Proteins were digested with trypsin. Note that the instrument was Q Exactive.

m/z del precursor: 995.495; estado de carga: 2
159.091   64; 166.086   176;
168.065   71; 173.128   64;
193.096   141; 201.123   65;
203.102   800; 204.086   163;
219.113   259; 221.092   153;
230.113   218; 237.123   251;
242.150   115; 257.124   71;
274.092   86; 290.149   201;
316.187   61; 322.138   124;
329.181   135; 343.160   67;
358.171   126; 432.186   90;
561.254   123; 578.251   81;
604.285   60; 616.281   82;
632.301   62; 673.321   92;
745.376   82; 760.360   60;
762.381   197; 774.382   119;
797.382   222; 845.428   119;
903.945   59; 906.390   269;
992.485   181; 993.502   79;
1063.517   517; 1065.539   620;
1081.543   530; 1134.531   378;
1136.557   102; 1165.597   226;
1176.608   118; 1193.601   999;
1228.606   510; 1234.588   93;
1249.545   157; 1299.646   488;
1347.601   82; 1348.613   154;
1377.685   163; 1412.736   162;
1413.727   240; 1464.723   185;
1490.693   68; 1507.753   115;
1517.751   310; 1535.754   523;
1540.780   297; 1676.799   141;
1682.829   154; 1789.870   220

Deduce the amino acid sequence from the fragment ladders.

Precursor m/z = 995.495, charge = 2+, neutral mass = 1988.975 Da.

Starting from water plus a proton (19.018), the y series reads from the C-terminus:
y1 166.086: +147.068 = F
y2 237.123: +71.037 = A
y 797.382: +560.259 = a gap that this step does not resolve
y 1081.543: +284.161 = tentatively Q + R, order unknown
y 1228.606: +147.063 = F
y 1299.646: +71.040 = A
y 1412.736: +113.090 = L/I
y 1540.780: +128.044 = Q
From the end of the y ladder to the whole peptide (MH+): 449.20 = a gap that this step does not resolve

For the b series, read from the N-terminus and start from a proton (1.007):
b2 221.092: +220.085 = tentatively G + Y, order unknown
b3 322.138: +101.046 = T
b5 578.251: +256.113 = a mass that would fit Q + Q
b7 762.381: +184.130 = tentatively A + L/I, order unknown
b9 1065.539: +303.158 = tentatively F + R, order unknown
b10 1193.601: +128.062 = Q
b12 1377.685: +184.084 = tentatively P + S, order unknown
b13 1464.723: +87.038 = S
b14 1535.754: +71.031 = A
b15 1682.829: +147.075 = F
What is left from the last b ion to MH+ less water: 289.14 = a gap that this step does not resolve

b 322.138 plus y 1540.780 differs from the neutral mass plus two protons by 128.07 = Q
b 1065.539 plus y 1081.543 differs from the neutral mass plus two protons by 156.09 = R
b 1682.829 plus y 237.123 differs from the neutral mass plus two protons by 71.04 = A

From these steps alone: <gap 220.085>TQQLAFRQ<gap 184.084>SAFAAF. I and L are not distinguished.

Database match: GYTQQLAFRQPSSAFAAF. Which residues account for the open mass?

220.085 Da is GY, whose residues add up to 220.085.
184.084 Da is PS, whose residues add up to 184.085.
Peptide mass: 1988.974 Da (calculated).

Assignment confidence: 99%
Annotation:
mz,ion
166.086,y1+
193.096,a2+
219.113,y2-H2O+
221.092,b2+
230.113,int. TQ
237.123,y2+
242.150,int. QL
257.124,int. QQ
290.149,y3-H2O+
322.138,b3+
343.160,int. PSSA
358.171,int. TQQ
432.186,b4-H2O+
578.251,b5+
673.321,b6-H2O+
762.381,b7+
797.382,y8+
903.945,b17-H2O++
1063.517,y10-H2O+
1065.539,b9+
1081.543,y10+
1193.601,b10+
1228.606,y11+
1299.646,y12+
1377.685,b12+
1412.736,y13+
1413.727,y13+ isotope
1464.723,b13+
1507.753,a14+
1517.751,b14-H2O+
1535.754,b14+
1540.780,y14+
1682.829,b15+